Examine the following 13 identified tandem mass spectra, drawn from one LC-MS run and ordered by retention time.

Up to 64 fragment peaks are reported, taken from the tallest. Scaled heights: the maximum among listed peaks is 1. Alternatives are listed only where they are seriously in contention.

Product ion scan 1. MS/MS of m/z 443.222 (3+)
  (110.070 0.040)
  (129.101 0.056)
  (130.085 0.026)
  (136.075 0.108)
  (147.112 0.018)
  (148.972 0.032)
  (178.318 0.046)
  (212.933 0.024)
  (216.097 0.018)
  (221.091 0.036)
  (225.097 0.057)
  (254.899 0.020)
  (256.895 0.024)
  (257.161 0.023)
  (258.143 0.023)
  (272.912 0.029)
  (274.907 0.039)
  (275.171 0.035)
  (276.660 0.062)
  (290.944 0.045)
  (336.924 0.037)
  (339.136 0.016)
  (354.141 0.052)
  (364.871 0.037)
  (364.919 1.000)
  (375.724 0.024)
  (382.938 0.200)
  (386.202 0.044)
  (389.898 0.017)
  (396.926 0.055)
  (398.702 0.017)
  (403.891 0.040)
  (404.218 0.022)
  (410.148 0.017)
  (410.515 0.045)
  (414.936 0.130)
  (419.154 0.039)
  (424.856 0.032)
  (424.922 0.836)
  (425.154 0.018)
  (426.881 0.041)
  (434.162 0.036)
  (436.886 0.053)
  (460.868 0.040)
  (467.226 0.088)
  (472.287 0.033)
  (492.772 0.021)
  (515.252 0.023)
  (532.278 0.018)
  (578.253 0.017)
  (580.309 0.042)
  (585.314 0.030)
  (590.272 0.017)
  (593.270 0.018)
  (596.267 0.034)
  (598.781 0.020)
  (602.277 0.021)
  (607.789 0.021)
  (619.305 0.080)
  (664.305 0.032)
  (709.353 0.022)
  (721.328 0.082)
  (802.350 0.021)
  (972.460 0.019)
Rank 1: LSHELESQEQK (confidence 90%)
Formula: C55H90N16O22
Protein: B-related factor 1 (FGENESH: predicted gene_2.258, A0A0K3C8N2)
Organism: Rhodotorula toruloides
Stretches of unproven order: S2-E4
Interpreted peaks:
147.112,y1 +K
275.171,y2 +Q
404.218,y3 +E
532.278,y4 +Q
619.305,y5 +S
607.789,y10(2+)
467.226,b4
580.309,b5 +L
709.353,b6 +E
398.702,b7(2+) +S
129.101,y1-H2O
130.085,y1-NH3
257.161,y2-H2O
258.143,y2-NH3
386.202,y3-H2O
515.252,y4-NH3
602.277,y5-NH3
972.460,y8-H2O
598.781,y10-H2O(2+)
110.070,imm. H

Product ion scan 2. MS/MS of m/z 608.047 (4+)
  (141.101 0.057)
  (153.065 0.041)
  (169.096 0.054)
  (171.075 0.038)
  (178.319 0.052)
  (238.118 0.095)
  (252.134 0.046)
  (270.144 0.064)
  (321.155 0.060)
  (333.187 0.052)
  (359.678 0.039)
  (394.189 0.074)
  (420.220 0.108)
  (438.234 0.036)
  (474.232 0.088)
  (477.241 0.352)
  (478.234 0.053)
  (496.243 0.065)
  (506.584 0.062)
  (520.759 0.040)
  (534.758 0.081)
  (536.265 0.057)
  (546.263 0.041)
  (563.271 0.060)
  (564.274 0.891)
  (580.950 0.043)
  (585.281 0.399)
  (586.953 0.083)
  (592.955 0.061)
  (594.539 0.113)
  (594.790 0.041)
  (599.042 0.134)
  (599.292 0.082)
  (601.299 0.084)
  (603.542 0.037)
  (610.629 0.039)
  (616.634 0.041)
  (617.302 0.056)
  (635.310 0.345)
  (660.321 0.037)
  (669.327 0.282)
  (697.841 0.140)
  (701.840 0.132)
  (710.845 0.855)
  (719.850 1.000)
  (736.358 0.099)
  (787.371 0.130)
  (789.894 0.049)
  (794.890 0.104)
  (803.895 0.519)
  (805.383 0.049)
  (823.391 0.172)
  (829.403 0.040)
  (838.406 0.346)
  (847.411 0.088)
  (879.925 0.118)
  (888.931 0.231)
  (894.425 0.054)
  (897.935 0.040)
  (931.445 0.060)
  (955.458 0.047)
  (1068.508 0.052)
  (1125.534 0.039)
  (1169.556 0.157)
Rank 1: TERPTASTSHTPATPASTASGSGTR (confidence 99%)
Formula: C97H161N33O40
Protein: BY PROTMAP: gi|472581772|gb|EMS19487.1| nuclear transcription factor Y, gamma [Rhodosporidium toruloides NP11] gi|647402508|emb|CDR48741.1| RHTO0S20e00364g1_1 [Rhodosporidium toruloides] (FGENESH: predicted gene_15.12, A0A0K3CQY2)
Organism: Rhodotorula toruloides
Stretches of unproven order: T1-S9, P12-A13, G23-R25
Interpreted peaks:
333.187,y3 +GTR
420.220,y4 +S
477.241,y5 +G
564.274,y6 +S
635.310,y7 +A
736.358,y8 +T
823.391,y9 +S
894.425,y10 +A
496.243,y11(2+) +P
931.445,b9
1068.508,b10 +H
534.758,b10(2+)
1169.556,b11 +T
585.281,b11(2+)
669.327,b13(2+) +PA
719.850,b14(2+) +T
803.895,b16(2+) +PA
536.265,b16(3+)
847.411,b17(2+) +S
897.935,b18(2+) +T
546.263,y6-H2O
617.302,y7-H2O
359.678,y8-H2O(2+)
805.383,y9-H2O
660.321,b13-H2O(2+)
710.845,b14-H2O(2+)
794.890,b16-H2O(2+)
838.406,b17-H2O(2+)
888.931,b18-H2O(2+)
603.542,precursor-H2O(4+)
141.101,PA-CO internal
169.096,PA internal
252.134,PTA-H2O internal
270.144,PTA internal
438.234,PATPA internal

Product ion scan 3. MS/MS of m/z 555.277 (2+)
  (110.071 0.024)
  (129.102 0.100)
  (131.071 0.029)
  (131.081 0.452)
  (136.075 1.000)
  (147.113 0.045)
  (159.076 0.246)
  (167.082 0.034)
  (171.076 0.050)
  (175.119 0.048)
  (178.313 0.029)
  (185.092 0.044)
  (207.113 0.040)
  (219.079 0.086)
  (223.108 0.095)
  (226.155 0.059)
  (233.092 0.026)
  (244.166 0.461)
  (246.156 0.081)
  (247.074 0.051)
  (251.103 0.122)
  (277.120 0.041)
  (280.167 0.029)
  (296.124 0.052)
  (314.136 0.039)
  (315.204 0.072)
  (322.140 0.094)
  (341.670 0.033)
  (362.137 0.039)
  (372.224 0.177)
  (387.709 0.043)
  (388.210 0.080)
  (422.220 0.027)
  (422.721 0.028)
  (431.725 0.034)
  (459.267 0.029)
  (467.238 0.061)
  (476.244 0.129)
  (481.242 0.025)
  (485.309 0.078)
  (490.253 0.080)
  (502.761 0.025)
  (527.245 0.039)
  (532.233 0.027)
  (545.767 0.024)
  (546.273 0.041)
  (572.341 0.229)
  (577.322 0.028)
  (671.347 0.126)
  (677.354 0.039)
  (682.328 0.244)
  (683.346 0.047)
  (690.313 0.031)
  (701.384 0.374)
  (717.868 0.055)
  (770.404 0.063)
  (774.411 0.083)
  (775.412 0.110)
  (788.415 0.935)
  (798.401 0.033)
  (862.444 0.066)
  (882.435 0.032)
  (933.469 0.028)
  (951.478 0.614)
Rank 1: SAYSESIGAPK (confidence 99%)
Formula: C48H76N12O18
Stretches of unproven order: S1-A2
Interpreted peaks:
147.113,y1 +K
244.166,y2 +P
315.204,y3 +A
372.224,y4 +G
485.309,y5 +I
572.341,y6 +S
701.384,y7 +E
788.415,y8 +S
951.478,y9 +Y
476.244,y9(2+)
159.076,b2 +SA
322.140,b3 +Y
129.102,y1-H2O
226.155,y2-H2O
770.404,y8-H2O
933.469,y9-H2O
467.238,y9-H2O(2+)
502.761,y10-H2O(2+)
131.081,a2
546.273,precursor-H2O(2+)
223.108,YS-CO internal
233.092,YS-H2O internal
251.103,YS internal
136.075,imm. Y

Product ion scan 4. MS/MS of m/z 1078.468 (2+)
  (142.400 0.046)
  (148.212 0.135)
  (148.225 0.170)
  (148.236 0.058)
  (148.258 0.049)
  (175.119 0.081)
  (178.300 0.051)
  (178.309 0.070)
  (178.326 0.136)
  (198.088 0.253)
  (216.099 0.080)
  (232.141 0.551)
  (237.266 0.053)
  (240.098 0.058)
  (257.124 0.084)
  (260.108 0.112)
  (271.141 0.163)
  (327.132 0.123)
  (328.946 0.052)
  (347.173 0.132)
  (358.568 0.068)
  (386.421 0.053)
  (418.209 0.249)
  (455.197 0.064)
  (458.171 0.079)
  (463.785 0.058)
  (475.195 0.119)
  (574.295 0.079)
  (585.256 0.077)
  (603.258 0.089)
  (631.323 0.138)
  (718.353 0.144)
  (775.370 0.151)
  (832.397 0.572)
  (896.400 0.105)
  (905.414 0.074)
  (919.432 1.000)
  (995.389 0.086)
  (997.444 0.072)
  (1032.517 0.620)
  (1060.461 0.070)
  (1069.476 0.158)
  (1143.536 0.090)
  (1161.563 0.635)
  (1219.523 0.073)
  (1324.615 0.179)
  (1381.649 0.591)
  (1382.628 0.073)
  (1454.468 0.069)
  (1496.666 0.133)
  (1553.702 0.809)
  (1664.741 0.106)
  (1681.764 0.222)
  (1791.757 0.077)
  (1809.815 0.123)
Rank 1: GSAMQQGDGYELSGGSGGVADGR (confidence 99%)
Formula: C85H134N28O36S
Protein: Sodium/hydrogen exchanger (FGENESH: predicted gene_13.28, A0A0K3CNS7)
Organism: Rhodotorula toruloides
Stretches of unproven order: G1-A3, G18-V19
Interpreted peaks:
175.119,y1 +R
232.141,y2 +G
347.173,y3 +D
418.209,y4 +A
574.295,y6 +GV
631.323,y7 +G
718.353,y8 +S
775.370,y9 +G
832.397,y10 +G
919.432,y11 +S
1032.517,y12 +L
1161.563,y13 +E
1324.615,y14 +Y
1381.649,y15 +G
1496.666,y16 +D
1553.702,y17 +G
1681.764,y18 +Q
1809.815,y19 +Q
905.414,y19(2+)
216.099,b3 +GSA
475.195,b5 +MQ
603.258,b6 +Q
995.389,b10
1143.536,y13-H2O
1664.741,y18-NH3
896.400,y19-H2O(2+)
997.444,y21-H2O(2+)
198.088,b3-H2O
458.171,b5-NH3
585.256,b6-H2O
1219.523,b12-H2O
1791.757,b20-H2O
1069.476,precursor-H2O(2+)
260.108,MQ internal

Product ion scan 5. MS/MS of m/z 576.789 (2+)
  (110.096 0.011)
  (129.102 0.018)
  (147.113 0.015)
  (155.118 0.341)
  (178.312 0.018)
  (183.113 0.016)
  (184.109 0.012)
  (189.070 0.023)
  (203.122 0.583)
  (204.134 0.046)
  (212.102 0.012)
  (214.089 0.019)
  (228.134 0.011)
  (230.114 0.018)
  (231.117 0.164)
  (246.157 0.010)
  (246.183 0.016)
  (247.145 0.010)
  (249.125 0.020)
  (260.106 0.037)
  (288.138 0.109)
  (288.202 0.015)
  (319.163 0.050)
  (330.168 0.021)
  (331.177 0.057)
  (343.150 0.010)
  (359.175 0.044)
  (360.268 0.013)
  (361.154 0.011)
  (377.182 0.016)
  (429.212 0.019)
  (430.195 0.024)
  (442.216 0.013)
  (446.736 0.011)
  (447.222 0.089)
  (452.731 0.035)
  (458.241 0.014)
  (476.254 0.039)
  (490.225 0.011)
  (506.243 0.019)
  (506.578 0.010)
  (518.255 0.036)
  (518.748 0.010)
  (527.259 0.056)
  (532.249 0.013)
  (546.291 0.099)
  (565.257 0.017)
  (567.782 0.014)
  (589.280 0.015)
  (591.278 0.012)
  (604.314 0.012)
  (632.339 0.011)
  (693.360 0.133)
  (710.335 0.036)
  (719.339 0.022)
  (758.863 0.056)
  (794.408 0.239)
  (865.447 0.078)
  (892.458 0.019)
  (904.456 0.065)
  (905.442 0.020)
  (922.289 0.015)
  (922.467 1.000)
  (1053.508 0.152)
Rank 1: VMGATFVQDGK (confidence 99%)
Formula: C50H81N13O16S
Stretches of unproven order: none
Interpreted peaks:
147.113,y1 +K
204.134,y2 +G
319.163,y3 +D
447.222,y4 +Q
546.291,y5 +V
693.360,y6 +F
794.408,y7 +T
865.447,y8 +A
922.467,y9 +G
1053.508,y10 +M
527.259,y10(2+)
231.117,b2 +VM
288.138,b3 +G
359.175,b4 +A
129.102,y1-H2O
429.212,y4-H2O
430.195,y4-NH3
904.456,y9-H2O
905.442,y9-NH3
452.731,y9-H2O(2+)
518.255,y10-H2O(2+)
518.748,y10-NH3(2+)
442.216,b5-H2O
589.280,b6-H2O
203.122,a2
567.782,precursor-H2O(2+)
189.070,MG internal
212.102,GAT-H2O internal
228.134,VQ internal
230.114,GAT internal
247.145,FV internal
249.125,TF internal
260.106,MGA internal
361.154,MGAT internal
377.182,GATF internal
476.254,TFVQ internal

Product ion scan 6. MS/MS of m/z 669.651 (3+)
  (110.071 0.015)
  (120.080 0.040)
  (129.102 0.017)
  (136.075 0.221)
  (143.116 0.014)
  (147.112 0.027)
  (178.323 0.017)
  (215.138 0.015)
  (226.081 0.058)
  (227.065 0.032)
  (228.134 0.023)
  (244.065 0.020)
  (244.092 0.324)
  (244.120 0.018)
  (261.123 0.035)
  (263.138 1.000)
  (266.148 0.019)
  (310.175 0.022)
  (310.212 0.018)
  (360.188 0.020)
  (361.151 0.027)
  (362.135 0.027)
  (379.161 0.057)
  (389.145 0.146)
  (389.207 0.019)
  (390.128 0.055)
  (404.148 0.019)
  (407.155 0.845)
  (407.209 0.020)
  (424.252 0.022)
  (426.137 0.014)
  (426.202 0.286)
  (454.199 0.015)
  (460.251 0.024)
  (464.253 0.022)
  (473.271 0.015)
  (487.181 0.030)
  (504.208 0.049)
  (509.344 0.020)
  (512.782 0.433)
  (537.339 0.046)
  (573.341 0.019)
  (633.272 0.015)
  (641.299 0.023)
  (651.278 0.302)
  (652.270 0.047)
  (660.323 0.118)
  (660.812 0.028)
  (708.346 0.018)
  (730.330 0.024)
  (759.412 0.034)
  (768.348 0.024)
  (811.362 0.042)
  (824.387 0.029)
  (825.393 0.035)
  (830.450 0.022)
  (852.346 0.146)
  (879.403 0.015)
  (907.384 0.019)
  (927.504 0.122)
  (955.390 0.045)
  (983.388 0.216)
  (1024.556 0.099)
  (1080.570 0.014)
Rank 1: TDHPEASGGMPPAWLANQK (confidence 99%)
Formula: C87H131N25O28S
Stretches of unproven order: T1-A6, S7-G9, A16-Q18
Interpreted peaks:
147.112,y1 +K
460.251,y4 +ANQ
573.341,y5 +L
759.412,y6 +W
830.450,y7 +A
927.504,y8 +P
464.253,y8(2+)
1024.556,y9 +P
512.782,y9(2+)
651.278,b6
852.346,b9 +SGG
983.388,b10 +M
129.102,y1-H2O
955.390,a10
266.148,PPA internal
110.071,imm. H

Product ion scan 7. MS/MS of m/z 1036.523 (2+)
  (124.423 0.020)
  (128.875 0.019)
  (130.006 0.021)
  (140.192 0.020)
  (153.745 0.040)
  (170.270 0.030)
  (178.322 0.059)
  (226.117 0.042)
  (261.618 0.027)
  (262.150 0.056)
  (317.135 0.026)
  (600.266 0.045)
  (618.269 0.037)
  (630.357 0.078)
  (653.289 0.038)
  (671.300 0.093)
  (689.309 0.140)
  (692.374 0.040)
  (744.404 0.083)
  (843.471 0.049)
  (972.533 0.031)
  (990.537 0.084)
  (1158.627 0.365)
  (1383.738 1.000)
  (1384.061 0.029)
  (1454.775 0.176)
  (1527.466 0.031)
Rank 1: ATETSQAPQPAFVNPASISR (confidence 90%)
Formula: C89H142N26O31
Stretches of unproven order: A1-Q6, P8-Q9, P10-A11, P15-I18, S19-R20
Interpreted peaks:
262.150,y2 +SR
630.357,y6
744.404,y7 +N
843.471,y8 +V
990.537,y9 +F
1158.627,y11 +PA
1383.738,y13 +PQ
692.374,y13(2+)
1454.775,y14 +A
618.269,b6
689.309,b7 +A
972.533,y9-H2O
600.266,b6-H2O
671.300,b7-H2O
226.117,PQ internal

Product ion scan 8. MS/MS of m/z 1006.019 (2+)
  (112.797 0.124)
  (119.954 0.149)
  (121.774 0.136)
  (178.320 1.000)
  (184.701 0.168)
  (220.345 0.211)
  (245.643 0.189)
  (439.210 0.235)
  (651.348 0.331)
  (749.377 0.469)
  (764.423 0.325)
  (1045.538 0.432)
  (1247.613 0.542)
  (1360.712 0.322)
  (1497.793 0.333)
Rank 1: DLLTAHIDSPSPSTSSAALK (confidence 90%)
Formula: C86H143N23O32
Stretches of unproven order: D1-A5, D8-S9, P10-P12, S13-K20
Interpreted peaks:
1045.538,y11
1360.712,y14 +IDS
749.377,y15(2+) +H
651.348,b6
764.423,b7 +I
1247.613,b12

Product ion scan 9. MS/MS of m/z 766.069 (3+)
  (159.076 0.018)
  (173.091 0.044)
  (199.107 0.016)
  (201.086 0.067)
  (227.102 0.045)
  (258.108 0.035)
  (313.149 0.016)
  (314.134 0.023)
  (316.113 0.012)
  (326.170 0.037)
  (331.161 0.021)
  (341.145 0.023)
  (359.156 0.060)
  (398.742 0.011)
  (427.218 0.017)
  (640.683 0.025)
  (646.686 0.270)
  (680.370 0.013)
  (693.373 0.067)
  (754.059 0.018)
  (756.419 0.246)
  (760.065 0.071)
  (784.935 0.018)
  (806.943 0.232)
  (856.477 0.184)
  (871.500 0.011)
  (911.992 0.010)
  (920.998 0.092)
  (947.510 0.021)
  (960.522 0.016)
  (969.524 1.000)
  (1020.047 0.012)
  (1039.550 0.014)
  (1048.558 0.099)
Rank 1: AEGTPEVTPTAAVFETPVRPAR (confidence 90%)
Formula: C101H162N28O33
Protein: FGENESH: predicted gene_11.27 protein (FGENESH: predicted gene_11.27, A0A0K3CMG8)
Organism: Rhodotorula toruloides
Stretches of unproven order: A1-E2, P9-E15, T16-R22
Interpreted peaks:
398.742,y7(2+)
756.419,y14(2+)
806.943,y15(2+) +T
856.477,y16(2+) +V
920.998,y17(2+) +E
969.524,y18(2+) +P
1020.047,y19(2+) +T
680.370,y19(3+)
1048.558,y20(2+) +G
201.086,b2 +AE
258.108,b3 +G
359.156,b4 +T
911.992,y17-H2O(2+)
960.522,y18-H2O(2+)
1039.550,y20-H2O(2+)
341.145,b4-H2O
173.091,a2
331.161,a4
760.065,precursor-H2O(3+)
159.076,GT internal
199.107,TP internal
227.102,PE internal
326.170,PEV internal
427.218,TPEV internal

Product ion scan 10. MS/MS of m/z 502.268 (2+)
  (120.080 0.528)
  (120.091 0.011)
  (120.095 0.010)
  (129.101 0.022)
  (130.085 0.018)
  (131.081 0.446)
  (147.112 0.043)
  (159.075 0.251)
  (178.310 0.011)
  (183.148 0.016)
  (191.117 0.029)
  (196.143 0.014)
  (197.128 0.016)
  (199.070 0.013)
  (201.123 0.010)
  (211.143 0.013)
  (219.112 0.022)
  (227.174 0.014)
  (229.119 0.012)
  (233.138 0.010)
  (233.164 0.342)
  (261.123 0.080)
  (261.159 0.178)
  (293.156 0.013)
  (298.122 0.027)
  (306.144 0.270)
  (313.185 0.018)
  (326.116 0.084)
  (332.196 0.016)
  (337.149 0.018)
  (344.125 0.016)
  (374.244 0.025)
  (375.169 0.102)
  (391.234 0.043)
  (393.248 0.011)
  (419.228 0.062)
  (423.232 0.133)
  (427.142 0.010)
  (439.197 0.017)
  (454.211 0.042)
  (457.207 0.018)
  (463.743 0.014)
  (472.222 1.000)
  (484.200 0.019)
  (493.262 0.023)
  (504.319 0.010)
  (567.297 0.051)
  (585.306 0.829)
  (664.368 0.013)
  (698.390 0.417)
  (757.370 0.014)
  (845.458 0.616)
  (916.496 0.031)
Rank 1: SAFILPC[Nethylmaleimide]K (confidence 99%)
Formula: C47H74N10O12S
Stretches of unproven order: none
Interpreted peaks:
147.112,y1 +K
375.169,y2 +C[Nethylmaleimide]
472.222,y3 +P
585.306,y4 +L
293.156,y4(2+)
698.390,y5 +I
845.458,y6 +F
423.232,y6(2+)
916.496,y7 +A
159.075,b2 +SA
306.144,b3 +F
419.228,b4 +I
129.101,y1-H2O
130.085,y1-NH3
454.211,y3-H2O
567.297,y4-H2O
131.081,a2
391.234,a4
493.262,precursor-H2O(2+)
183.148,LP-CO internal
191.117,AF-CO internal
211.143,LP internal
219.112,AF internal
227.174,IL internal
233.164,FI-CO internal
261.159,FI internal
298.122,PC[Nethylmaleimide]-CO internal
326.116,PC[Nethylmaleimide] internal
332.196,AFI internal
374.244,FIL internal
439.197,LPC[Nethylmaleimide] internal
120.080,imm. F

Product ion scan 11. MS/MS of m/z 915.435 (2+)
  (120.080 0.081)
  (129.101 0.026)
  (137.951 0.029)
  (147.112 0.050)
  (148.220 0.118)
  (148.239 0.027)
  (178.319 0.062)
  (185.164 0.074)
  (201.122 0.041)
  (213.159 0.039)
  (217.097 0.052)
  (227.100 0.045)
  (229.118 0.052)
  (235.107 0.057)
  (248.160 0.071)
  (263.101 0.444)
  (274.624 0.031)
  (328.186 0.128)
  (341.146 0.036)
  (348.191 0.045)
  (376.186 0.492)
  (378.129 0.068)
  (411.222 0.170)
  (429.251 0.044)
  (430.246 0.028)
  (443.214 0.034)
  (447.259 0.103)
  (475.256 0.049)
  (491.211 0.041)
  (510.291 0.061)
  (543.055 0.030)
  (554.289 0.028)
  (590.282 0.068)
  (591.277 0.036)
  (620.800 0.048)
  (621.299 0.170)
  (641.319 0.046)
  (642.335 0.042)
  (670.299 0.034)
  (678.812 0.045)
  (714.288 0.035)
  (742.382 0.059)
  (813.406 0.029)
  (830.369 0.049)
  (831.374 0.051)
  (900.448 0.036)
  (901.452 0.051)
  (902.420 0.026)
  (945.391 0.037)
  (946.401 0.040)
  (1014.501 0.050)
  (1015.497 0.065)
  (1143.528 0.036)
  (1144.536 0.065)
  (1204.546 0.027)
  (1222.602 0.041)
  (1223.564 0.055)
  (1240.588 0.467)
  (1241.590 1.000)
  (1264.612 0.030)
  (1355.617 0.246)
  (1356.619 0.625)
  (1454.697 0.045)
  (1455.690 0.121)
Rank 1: FDLVDPENSATMVYTK (confidence 99%)
Formula: C81H124N18O28S
Stretches of unproven order: F1-D2, T11-M12
Interpreted peaks:
147.112,y1 +K
248.160,y2 +T
411.222,y3 +Y
510.291,y4 +V
742.382,y6 +TM
813.406,y7 +A
900.448,y8 +S
1014.501,y9 +N
1143.528,y10 +E
1240.588,y11 +P
620.800,y11(2+)
1355.617,y12 +D
1454.697,y13 +V
263.101,b2 +FD
376.186,b3 +L
475.256,b4 +V
590.282,b5 +D
129.101,y1-H2O
1223.564,y11-NH3
235.107,a2
348.191,a3
447.259,a4
185.164,LV-CO internal
201.122,DL-CO internal
213.159,LV internal
227.100,PE internal
229.118,DL internal
328.186,DLV internal
341.146,PEN internal
443.214,DLVD internal
120.080,imm. F

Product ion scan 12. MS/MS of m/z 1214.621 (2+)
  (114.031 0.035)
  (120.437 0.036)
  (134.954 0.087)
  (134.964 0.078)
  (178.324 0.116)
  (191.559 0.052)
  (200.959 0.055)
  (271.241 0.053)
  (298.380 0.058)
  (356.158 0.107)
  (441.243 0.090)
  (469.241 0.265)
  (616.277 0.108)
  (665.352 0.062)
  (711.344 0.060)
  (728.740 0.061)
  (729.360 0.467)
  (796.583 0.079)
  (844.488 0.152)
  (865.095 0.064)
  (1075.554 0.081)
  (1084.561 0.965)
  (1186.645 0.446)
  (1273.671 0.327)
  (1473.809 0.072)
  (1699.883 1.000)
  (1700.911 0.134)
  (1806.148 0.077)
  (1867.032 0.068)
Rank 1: M[Oxidation]LPGSNIPESLSPASSPSLASLTR (confidence 90%)
Formula: C103H174N28O37S
Protein: ubiquitinyl hydrolase 1 (FGENESH: predicted gene_1.391, A0A0K3C7S1)
Organism: Rhodotorula toruloides
Stretches of unproven order: M1-L2, P3-N6, P8-L11, P13-S16, P17-R24
Interpreted peaks:
844.488,y8
1186.645,y12
1273.671,y13 +S
1699.883,y17
1084.561,y22(2+)
616.277,b6
729.360,b7 +I
1075.554,y22-H2O(2+)
711.344,b7-H2O
356.158,PGSN internal
469.241,PGSNI internal

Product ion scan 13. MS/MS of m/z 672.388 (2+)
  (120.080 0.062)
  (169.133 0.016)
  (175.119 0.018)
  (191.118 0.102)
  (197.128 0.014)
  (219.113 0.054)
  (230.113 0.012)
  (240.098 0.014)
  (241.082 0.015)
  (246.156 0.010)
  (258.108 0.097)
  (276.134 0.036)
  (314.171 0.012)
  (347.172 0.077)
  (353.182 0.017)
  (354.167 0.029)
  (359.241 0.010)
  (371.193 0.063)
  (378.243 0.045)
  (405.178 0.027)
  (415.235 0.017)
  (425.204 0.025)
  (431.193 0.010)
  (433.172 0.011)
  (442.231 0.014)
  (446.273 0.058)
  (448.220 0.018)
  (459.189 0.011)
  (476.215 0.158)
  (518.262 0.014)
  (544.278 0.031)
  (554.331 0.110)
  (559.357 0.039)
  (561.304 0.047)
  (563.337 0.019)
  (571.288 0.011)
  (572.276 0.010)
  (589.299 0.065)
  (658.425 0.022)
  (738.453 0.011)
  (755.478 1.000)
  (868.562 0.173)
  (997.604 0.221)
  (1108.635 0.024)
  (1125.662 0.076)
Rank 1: AFQELPVISLAR (confidence 99%)
Formula: C62H102N16O17
Stretches of unproven order: A1-F2
Interpreted peaks:
175.119,y1 +R
246.156,y2 +A
359.241,y3 +L
446.273,y4 +S
559.357,y5 +I
658.425,y6 +V
755.478,y7 +P
378.243,y7(2+)
868.562,y8 +L
997.604,y9 +E
1125.662,y10 +Q
563.337,y10(2+)
219.113,b2 +AF
347.172,b3 +Q
476.215,b4 +E
589.299,b5 +L
738.453,y7-NH3
1108.635,y10-NH3
554.331,y10-H2O(2+)
459.189,b4-NH3
571.288,b5-H2O
572.276,b5-NH3
191.118,a2
448.220,a4
561.304,a5
169.133,PV-CO internal
197.128,PV internal
230.113,QE-CO internal
240.098,QE-H2O internal
258.108,QE internal
276.134,FQ internal
353.182,QEL-H2O internal
371.193,QEL internal
405.178,FQE internal
518.262,FQEL internal
120.080,imm. F

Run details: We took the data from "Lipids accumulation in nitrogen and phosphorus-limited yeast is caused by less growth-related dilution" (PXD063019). Species in the dataset: Yarrowia lipolytica and Rhodotorula toruloides. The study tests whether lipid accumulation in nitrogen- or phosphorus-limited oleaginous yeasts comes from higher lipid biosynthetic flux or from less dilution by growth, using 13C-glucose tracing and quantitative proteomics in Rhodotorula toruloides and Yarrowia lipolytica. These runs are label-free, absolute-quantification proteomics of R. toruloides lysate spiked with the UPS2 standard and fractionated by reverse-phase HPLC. Sample conditions: strain: IFO0880; material: cells; method: label-free data-dependent acquisition, Orbitrap Fusion Lumos. The peptides come from proteins digested with trypsin. Note that fragmentation was by HCD.